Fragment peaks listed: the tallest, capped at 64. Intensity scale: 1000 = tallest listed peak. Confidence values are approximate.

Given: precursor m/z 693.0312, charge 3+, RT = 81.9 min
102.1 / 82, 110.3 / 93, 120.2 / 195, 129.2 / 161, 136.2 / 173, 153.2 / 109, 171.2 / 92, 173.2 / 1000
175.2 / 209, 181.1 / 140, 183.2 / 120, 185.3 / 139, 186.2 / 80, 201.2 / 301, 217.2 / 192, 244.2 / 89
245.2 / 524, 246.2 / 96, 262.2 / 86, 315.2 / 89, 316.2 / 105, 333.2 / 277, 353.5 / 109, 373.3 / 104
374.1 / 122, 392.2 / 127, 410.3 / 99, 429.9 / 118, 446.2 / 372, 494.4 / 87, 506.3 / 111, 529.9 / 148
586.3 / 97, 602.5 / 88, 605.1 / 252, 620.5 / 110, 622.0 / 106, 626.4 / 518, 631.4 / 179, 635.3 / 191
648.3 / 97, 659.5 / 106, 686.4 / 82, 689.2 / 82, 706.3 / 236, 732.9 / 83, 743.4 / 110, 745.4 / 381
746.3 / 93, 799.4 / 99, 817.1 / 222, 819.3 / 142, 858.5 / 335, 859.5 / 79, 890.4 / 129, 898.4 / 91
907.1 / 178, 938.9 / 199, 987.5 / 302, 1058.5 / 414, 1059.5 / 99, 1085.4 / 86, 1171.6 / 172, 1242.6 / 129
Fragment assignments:
- 175.2: y1 +R
- 333.2: y3 +SA
- 446.2: y4 +I
- 631.4: y5 +K[Carbamidomethyl]
- 745.4: y6 +N
- 373.3: y6++
- 858.5: y7 +L
- 429.9: y7++
- 987.5: y8 +E
- 494.4: y8++
- 1058.5: y9 +A
- 529.9: y9++
- 1171.6: y10 +L
- 586.3: y10++
- 1242.6: y11 +A
- 622.0: y11++
- 686.4: y12++ +E
- 743.4: y13++ +N
- 817.1: y14++ +F
- 890.4: y15++ +M[Oxidation]
- 938.9: y16++ +P
- 626.4: y16+++
- 659.5: y17+++ +V
- 201.2: b2 +TV
- 706.3: b6
- 689.2: b6-NH3
- 173.2: a2
- 120.2: imm F
- 746.3: y6 iso1
- 859.5: y7 iso1
- 1059.5: y9 iso1
Call: TVPM[Oxidation]FNEALAELNK[Carbamidomethyl]ISAR (good)
Modified residues: oxidation on M4 and carbamidomethylation on K14 | Chemical formula: C90H149N25O29S | Backbone bonds with an ion: 16 of 17 | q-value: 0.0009 | Measured neutral mass: 2076.072 Da | Order not fixed by the main ion series: S16-A17

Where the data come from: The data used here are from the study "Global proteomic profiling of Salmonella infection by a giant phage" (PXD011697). This sample is of Salmonella phage SPN3US origin. Protease used: trypsin. Measured on Orbitrap Fusion Lumos. Expect fragment mass errors of up to 0.5 m/z.